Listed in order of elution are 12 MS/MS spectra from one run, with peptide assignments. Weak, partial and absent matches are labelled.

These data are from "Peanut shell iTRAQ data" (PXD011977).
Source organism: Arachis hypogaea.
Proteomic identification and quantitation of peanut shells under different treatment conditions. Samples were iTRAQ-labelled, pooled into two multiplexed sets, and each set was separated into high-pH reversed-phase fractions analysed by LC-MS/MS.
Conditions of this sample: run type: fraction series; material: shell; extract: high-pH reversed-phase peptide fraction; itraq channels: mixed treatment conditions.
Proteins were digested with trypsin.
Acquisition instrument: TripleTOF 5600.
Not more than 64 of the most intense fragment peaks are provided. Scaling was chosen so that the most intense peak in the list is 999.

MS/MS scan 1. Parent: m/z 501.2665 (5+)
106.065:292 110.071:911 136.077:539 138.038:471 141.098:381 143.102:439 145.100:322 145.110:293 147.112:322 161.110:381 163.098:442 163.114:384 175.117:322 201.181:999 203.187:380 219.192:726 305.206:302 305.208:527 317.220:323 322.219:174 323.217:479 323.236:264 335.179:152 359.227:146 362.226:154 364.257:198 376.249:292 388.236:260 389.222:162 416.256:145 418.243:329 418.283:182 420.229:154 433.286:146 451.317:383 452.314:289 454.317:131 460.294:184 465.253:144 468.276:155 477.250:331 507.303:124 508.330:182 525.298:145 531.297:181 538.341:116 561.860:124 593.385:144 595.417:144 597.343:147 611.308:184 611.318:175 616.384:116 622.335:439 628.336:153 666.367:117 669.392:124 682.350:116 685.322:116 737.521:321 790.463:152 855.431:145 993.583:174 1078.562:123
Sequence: none found

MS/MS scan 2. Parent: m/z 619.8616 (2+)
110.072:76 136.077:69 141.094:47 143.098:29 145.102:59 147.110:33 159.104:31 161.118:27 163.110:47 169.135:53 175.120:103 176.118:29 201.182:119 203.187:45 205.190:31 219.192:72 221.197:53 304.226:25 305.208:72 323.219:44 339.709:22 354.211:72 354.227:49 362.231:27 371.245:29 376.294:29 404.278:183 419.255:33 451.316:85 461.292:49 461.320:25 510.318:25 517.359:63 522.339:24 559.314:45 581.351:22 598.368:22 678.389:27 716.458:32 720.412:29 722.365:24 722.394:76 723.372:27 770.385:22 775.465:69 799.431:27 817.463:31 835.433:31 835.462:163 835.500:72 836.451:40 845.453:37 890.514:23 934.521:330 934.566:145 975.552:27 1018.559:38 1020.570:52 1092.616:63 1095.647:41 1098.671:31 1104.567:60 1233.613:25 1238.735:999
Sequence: (+304.21)-VLYSTPVR (confidence 70%)
Explained peaks: {"136.077": "Y immonium", "175.120": "y(1)", "354.211": "y(3)-NH3", "371.245": "y(3)", "404.278": "b(1)", "517.359": "b(2)", "559.314": "y(5)", "722.394": "y(6)", "817.463": "y(7)-H2O", "835.462": "y(7)", "1238.735": "p"}

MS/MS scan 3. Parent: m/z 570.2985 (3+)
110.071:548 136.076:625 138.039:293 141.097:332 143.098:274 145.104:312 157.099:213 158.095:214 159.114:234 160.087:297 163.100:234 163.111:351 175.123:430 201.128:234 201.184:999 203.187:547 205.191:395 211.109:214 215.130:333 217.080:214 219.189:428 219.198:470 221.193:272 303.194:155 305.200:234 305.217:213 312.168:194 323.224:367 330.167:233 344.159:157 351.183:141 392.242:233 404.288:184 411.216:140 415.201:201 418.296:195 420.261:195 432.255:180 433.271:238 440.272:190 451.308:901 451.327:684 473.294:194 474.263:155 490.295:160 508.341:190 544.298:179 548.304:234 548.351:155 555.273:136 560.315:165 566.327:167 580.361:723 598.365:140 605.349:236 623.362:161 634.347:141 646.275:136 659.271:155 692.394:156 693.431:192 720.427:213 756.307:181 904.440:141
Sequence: (+304.21)-SVNSIEVEDISGR (confidence 45%)
Explained peaks: {"158.095": "y(1)-NH3", "160.087": "y(3)(2+)", "392.242": "b(1)", "432.255": "y(4)", "473.294": "b(2)-H2O", "605.349": "b(3)", "692.394": "b(4)", "904.440": "y(8)"}

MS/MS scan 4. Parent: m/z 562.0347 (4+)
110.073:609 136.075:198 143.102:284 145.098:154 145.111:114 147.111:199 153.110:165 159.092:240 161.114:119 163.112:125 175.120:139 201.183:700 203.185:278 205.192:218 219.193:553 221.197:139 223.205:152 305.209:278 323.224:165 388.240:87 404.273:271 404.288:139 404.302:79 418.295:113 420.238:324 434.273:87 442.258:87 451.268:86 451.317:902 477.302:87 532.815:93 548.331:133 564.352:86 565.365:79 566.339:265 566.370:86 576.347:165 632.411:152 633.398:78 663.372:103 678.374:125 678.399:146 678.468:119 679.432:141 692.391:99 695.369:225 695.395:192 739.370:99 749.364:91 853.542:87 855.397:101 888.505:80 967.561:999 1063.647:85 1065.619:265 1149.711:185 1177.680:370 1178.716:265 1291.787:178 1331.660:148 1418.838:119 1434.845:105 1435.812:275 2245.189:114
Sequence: (+304.21)-TATNPHFEEVHNILYR (confidence 85%)
Explained peaks: {"110.073": "H immonium", "136.075": "Y immonium", "175.120": "y(1)", "451.268": "y(3)", "477.302": "b(2)", "564.352": "y(4)", "678.399": "y(5)", "692.391": "b(4)", "1331.660": "b(9)", "2245.189": "p"}

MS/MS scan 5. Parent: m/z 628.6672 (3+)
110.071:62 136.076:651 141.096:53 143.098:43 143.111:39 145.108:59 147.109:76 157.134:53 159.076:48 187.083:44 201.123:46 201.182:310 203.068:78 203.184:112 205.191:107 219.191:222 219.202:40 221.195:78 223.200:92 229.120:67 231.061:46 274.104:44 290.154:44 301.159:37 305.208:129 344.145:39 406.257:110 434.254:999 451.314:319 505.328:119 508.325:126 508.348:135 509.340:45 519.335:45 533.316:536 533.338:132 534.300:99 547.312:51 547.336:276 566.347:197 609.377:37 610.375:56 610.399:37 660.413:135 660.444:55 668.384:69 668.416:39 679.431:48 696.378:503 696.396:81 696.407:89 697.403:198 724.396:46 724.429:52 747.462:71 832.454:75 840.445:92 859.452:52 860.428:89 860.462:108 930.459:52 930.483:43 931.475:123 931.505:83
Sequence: not identified

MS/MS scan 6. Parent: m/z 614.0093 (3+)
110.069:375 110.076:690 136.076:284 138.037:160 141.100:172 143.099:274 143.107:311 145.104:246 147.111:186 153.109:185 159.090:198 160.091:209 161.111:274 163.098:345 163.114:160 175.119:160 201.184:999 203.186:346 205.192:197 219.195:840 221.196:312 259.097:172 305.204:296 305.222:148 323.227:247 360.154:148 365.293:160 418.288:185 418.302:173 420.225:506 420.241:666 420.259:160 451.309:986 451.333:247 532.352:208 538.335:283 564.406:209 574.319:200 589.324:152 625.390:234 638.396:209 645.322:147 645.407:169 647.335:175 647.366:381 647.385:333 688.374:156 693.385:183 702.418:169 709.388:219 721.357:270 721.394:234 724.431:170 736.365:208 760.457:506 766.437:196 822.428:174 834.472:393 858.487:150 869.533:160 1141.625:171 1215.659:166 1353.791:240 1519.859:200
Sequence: (+304.21)-DPGFIHTGFLK(+304.21) (confidence 70%)
Explained peaks: {"420.241": "b(1)", "564.406": "y(2)", "574.319": "b(3)", "702.418": "y(10)-NH3(2+)", "721.394": "b(4)", "834.472": "b(5)", "869.533": "y(5)"}

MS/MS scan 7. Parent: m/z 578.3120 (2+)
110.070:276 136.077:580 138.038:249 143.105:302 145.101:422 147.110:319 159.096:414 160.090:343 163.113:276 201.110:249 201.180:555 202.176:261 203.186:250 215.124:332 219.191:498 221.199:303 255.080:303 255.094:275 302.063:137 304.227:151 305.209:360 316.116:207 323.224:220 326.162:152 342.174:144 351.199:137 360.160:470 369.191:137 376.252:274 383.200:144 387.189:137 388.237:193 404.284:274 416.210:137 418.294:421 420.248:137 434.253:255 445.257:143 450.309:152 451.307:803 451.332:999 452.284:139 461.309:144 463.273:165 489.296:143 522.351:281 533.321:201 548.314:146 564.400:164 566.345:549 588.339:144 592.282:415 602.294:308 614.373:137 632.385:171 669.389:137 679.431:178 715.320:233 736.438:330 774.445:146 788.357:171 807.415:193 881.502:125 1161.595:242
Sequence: unassigned

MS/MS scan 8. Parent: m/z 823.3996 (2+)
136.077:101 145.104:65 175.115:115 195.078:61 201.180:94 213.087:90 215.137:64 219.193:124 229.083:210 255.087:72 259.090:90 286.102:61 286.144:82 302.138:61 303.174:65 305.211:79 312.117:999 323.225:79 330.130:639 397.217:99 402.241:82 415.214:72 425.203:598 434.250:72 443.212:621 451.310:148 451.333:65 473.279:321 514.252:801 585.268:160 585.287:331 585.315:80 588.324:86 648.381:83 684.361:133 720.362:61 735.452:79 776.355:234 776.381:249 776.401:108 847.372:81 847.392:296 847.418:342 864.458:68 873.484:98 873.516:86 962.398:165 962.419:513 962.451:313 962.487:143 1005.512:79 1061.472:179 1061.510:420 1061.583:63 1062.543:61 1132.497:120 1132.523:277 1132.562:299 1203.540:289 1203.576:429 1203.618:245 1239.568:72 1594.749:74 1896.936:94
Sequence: none found

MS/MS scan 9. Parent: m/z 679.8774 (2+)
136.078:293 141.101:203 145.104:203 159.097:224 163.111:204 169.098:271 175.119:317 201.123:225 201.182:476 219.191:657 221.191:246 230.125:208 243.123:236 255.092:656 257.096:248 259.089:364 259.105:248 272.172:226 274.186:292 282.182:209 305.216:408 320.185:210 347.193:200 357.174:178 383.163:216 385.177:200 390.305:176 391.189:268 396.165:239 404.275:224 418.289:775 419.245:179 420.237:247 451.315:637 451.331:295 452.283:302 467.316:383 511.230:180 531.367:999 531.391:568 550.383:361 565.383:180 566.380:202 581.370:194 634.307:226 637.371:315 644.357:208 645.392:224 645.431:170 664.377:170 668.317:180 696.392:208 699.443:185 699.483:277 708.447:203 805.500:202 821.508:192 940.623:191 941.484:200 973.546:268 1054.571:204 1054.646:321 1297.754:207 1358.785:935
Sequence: no confident match

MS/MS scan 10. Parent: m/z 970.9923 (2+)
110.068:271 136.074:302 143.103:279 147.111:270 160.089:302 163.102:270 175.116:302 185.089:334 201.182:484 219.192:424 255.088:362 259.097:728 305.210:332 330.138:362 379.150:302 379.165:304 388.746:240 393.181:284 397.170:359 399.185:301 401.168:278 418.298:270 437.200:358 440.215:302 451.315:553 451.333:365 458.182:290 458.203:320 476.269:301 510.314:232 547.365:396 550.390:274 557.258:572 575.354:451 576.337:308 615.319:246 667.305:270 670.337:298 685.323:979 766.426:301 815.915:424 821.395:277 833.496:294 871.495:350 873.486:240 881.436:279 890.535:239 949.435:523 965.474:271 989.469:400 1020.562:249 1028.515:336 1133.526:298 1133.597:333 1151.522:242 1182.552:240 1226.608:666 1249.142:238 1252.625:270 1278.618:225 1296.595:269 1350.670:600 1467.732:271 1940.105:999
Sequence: none found

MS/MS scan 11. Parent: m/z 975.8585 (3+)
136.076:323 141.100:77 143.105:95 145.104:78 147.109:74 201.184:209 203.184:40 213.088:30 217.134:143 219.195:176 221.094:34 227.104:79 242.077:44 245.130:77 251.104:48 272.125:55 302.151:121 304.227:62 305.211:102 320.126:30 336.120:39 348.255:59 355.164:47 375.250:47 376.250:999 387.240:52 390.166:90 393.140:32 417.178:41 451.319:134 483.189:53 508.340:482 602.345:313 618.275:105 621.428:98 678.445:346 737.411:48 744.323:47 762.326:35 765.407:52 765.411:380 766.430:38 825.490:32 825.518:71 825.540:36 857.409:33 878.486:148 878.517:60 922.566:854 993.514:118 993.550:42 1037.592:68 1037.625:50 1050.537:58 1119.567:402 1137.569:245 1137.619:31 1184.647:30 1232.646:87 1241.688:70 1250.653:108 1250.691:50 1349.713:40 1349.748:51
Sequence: unidentified

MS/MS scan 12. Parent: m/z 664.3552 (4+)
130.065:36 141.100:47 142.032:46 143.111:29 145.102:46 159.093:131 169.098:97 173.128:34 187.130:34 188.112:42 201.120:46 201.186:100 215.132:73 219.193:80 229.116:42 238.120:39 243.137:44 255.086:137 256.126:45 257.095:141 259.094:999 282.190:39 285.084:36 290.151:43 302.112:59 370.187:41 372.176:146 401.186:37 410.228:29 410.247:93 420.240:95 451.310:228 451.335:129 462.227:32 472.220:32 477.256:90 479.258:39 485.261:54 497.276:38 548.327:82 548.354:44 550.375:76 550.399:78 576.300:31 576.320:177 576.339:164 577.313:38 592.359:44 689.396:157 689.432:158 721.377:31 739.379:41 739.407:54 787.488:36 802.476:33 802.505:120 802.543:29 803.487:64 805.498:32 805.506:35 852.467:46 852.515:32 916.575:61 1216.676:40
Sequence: not identified